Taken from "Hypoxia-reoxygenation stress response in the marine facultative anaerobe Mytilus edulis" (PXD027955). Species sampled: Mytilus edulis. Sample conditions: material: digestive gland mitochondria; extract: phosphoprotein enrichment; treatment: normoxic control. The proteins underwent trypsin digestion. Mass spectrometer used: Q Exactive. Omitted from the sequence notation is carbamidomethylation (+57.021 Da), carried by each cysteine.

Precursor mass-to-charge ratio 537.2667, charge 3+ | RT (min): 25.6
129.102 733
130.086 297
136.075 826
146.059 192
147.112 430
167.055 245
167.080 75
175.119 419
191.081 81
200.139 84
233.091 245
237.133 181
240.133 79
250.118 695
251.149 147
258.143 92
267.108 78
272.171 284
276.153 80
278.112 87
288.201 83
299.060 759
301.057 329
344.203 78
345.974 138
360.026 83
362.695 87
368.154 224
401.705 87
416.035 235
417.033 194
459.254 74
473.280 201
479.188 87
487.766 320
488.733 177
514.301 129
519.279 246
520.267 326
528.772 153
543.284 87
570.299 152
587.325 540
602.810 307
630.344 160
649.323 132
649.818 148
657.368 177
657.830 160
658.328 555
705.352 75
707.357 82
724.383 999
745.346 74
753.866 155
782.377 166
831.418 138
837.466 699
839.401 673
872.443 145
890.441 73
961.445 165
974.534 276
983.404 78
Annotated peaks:
175.119 y1
288.201 y2
473.280 y4
587.325 y5
724.383 y6
362.695 y6++
837.466 y7
974.534 y8
487.766 y8++
602.810 y10++
278.112 b2
570.299 y5-NH3
707.357 y6-NH3
543.284 y9-H2O++
657.830 y11-H2O++
658.328 y11-NH3++
250.118 a2
251.149 internal HL
267.108 internal EH
368.154 internal TEH
136.075 immonium Y
What it could be:
* NYQTEHLHNNALR, probability 0.99
Modified residues: none
Monoisotopic mass: 1608.7757 Da
Precursor mass error: +1.6 ppm
Share of listed intensity explained: 45%